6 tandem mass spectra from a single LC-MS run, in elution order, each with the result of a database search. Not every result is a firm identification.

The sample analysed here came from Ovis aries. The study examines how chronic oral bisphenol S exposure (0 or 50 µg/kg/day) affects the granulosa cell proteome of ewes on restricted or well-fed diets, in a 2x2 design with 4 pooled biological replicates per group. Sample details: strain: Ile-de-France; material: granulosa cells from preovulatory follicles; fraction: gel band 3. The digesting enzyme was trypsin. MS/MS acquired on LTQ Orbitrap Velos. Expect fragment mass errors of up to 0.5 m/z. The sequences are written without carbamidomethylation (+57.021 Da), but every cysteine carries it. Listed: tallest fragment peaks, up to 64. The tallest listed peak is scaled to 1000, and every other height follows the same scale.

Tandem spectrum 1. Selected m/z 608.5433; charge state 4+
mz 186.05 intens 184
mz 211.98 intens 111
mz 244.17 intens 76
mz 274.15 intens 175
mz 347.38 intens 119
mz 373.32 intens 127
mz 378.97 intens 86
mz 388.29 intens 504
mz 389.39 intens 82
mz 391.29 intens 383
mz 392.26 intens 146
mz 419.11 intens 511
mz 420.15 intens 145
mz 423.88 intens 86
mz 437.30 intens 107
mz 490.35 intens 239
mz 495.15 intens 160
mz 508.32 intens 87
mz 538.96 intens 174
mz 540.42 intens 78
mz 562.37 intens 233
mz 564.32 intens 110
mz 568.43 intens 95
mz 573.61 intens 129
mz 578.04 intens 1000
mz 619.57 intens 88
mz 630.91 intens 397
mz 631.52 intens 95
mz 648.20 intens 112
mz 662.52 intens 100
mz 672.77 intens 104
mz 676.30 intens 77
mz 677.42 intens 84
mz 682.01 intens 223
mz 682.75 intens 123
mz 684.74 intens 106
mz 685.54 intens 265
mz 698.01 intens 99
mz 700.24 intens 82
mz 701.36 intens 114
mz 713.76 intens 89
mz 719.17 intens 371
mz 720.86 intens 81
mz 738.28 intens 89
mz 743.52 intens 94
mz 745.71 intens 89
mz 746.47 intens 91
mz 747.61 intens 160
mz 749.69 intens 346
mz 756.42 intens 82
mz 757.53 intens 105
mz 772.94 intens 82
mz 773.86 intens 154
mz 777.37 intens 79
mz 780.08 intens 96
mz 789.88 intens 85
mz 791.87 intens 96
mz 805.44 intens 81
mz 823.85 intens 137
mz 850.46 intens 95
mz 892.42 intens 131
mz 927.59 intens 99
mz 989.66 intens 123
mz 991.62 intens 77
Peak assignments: 186.05 = b2; 244.17 = y2; 388.29 = y4 or b4; 538.96 = y10++; 573.61 = b11++; 648.20 = b6; 672.77 = y13++; 677.42 = y6; 749.69 = y21+++; 805.44 = y7; 823.85 = y16++; 892.42 = y8 or y17++; 989.66 = y9
Proposed sequence: GKSDPYHTTTGPLSPSKD(+14.02)CGSPK
Probability: 70%
Close rivals: GKSDPYHTTTGPLSPSK(+14.02)DCGSPK (confidence 5%)

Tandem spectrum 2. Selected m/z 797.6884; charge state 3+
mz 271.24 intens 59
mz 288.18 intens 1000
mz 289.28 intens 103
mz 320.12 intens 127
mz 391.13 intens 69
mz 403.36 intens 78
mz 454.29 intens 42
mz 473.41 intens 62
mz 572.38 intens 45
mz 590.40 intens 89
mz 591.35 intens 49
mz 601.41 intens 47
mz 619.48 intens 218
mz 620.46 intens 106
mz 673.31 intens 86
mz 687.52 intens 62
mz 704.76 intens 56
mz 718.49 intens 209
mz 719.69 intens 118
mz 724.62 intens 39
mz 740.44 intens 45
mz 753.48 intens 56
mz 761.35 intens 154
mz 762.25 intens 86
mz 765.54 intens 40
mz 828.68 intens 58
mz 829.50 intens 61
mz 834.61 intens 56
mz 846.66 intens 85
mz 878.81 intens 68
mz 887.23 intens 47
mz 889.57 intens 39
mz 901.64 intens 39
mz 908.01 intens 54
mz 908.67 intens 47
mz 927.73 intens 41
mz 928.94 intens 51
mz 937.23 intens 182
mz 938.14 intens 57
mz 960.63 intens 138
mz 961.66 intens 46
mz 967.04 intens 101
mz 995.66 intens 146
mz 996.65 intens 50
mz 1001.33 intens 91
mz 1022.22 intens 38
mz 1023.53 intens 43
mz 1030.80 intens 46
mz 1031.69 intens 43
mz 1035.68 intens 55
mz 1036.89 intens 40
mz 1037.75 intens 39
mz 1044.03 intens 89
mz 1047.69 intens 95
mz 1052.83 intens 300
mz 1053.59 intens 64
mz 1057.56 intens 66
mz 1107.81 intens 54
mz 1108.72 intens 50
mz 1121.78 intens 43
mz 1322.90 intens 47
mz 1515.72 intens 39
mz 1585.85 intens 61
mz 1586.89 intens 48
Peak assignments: 271.24 = y2-NH3; 288.18 = y2; 320.12 = b3; 391.13 = b4; 403.36 = y3; 572.38 = b6-H2O; 590.40 = b6; 601.41 = y5-H2O; 619.48 = y5; 620.46 = y5 isotope; 718.49 = y6; 719.69 = y6 isotope; 829.50 = y7-NH3; 846.66 = y7; 887.23 = b16++; 901.64 = y15++; 937.23 = y16++; 960.63 = y8; 961.66 = y8 isotope; 1001.33 = y17++; 1052.83 = b19++; 1107.81 = y9; 1322.90 = y11
Proposed sequence: GDFAKANNNDNTFNQVSEDLR and a sodium ion in place of a proton (+21.982 Da), position not fixed by the fragments
Probability: 90%

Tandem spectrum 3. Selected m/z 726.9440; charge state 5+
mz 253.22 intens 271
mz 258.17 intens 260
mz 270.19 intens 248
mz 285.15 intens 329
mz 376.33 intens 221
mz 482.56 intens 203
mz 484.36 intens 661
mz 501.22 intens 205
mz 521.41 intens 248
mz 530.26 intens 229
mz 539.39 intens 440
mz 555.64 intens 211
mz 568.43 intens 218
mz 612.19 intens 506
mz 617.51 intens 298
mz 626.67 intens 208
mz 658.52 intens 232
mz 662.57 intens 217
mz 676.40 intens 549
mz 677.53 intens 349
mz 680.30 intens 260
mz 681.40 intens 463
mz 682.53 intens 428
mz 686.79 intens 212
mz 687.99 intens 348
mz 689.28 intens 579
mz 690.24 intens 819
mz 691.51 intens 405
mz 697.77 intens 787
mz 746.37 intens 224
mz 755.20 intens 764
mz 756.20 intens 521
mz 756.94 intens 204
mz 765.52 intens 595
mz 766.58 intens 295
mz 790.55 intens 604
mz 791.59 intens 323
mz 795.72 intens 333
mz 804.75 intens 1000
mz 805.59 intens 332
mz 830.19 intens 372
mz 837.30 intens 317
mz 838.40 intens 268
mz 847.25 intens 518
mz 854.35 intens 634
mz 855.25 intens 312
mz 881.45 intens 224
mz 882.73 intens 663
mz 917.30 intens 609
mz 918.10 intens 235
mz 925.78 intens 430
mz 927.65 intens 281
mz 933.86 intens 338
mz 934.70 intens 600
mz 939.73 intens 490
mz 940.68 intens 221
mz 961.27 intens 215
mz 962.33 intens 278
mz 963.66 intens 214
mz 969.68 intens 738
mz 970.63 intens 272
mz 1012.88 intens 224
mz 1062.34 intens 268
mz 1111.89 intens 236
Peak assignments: 253.22 = b2-NH3; 258.17 = y2-NH3; 270.19 = b2 or y4++; 376.33 = y3; 484.36 = b4; 539.39 = y4; 676.40 = y5; 790.55 = y6; 791.59 = y6 isotope; 927.65 = y7; 933.86 = y15++; 969.68 = y16++; 1012.88 = b17++; 1062.34 = b18++
Proposed sequence: LRVDKN(+0.98)SWQEGDTYACVVMHEALHNHYTQK
Probability: 40%
Close rivals: LRVDKNSWQEGDTYACVVMHEALHNHYTQK as its M+1 isotope (confidence 20%); LRVDKNSWQEGDTYACVVMHEALHN(+0.98)HYTQK (confidence 15%); LRVDKNSWQ(+0.98)EGDTYACVVMHEALHNHYTQK (confidence 5%)

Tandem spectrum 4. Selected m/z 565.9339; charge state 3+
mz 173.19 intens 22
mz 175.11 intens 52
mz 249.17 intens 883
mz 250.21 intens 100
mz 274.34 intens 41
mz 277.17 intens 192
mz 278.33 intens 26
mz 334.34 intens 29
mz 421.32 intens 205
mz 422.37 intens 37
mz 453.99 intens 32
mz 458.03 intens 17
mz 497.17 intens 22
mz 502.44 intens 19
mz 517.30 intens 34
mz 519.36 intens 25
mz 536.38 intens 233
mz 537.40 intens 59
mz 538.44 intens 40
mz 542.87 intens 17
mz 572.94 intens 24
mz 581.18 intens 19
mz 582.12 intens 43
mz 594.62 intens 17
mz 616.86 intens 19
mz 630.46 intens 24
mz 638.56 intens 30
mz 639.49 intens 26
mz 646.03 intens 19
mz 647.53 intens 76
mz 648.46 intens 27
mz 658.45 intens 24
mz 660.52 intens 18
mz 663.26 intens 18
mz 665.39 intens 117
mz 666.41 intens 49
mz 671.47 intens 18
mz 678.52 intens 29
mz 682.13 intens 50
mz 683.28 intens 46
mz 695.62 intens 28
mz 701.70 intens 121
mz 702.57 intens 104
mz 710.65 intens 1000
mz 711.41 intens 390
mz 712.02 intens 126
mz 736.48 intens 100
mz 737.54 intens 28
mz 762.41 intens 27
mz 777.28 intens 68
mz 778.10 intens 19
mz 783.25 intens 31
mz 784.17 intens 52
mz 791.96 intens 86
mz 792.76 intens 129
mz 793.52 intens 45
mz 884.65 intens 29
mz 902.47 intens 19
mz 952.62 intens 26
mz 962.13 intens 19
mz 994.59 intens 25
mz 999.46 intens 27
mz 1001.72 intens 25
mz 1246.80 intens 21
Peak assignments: no assignments
Proposed sequence: not identified

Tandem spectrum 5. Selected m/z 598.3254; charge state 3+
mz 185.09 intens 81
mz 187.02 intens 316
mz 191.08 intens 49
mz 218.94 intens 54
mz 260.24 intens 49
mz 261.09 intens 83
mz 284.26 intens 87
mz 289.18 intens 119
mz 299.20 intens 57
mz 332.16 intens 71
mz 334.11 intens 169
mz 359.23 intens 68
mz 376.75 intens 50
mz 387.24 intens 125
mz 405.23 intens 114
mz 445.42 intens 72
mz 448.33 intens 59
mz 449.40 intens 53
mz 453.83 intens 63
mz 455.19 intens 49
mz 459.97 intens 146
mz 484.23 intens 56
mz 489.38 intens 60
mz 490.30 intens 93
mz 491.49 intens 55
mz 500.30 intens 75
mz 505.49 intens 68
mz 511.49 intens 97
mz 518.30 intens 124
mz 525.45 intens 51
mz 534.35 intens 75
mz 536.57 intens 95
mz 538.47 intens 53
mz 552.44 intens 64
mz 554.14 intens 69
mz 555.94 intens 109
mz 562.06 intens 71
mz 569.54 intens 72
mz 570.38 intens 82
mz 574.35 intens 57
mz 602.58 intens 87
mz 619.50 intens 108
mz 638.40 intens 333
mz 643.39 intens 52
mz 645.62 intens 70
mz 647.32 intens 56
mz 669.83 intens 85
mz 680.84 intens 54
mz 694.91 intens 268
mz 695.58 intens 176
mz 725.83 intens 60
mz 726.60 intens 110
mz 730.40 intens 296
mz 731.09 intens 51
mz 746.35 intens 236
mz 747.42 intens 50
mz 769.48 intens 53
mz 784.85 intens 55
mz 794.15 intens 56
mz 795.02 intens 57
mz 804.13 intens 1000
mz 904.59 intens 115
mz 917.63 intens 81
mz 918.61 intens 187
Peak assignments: 187.02 = b2; 334.11 = b3; 387.24 = b4-H2O or b8-H2O++; 405.23 = b4; 490.30 = a5; 500.30 = b5-H2O; 518.30 = b5; 534.35 = b10++; 536.57 = y14+++; 619.50 = b6; 638.40 = y11++; 694.91 = y12++; 726.60 = y6; 730.40 = y13++; 804.13 = y14++; 904.59 = b9
Proposed sequence: SVFALTN(+0.98)GIYPHKVVF
Probability: 85%
Error: -0.9 ppm; Bonds covered: 7 of 15; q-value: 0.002

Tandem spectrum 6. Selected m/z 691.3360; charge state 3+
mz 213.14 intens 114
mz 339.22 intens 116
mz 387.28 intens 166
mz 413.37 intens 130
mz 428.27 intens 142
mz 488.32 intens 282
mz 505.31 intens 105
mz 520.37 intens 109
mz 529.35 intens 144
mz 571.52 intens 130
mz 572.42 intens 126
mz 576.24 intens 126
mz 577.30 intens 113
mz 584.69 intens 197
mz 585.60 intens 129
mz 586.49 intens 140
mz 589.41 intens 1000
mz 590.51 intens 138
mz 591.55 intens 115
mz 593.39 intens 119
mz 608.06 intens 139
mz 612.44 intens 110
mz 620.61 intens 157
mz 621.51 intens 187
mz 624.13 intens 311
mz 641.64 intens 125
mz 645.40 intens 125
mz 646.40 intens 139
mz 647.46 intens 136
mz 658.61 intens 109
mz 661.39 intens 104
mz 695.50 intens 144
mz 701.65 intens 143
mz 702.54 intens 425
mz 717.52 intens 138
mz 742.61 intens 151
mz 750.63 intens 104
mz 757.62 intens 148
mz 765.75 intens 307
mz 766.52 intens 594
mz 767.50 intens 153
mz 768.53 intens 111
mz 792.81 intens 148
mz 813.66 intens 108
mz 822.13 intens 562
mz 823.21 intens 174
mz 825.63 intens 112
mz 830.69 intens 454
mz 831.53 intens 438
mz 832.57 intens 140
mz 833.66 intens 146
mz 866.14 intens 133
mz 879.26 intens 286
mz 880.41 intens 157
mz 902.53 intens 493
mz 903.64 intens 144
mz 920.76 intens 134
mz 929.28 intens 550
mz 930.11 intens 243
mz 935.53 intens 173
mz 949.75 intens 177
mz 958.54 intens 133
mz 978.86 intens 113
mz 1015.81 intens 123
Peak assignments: 387.28 = y3; 413.37 = b4; 488.32 = y4; 529.35 = b9++; 589.41 = y5; 590.51 = y5 isotope; 621.51 = b11++; 624.13 = y16+++; 645.40 = y11++; 702.54 = y6; 742.61 = b13++; 766.52 = y13++; 830.69 = y14++; 831.53 = y7; 832.57 = y7 isotope; 902.53 = y8; 903.64 = y8 isotope; 935.53 = y16++; 949.75 = b17++
Proposed sequence: SDPIQELHDLAEITTPDR with a sodium ion in place of a proton (+21.982 Da) (unlocalised)
Probability: 90%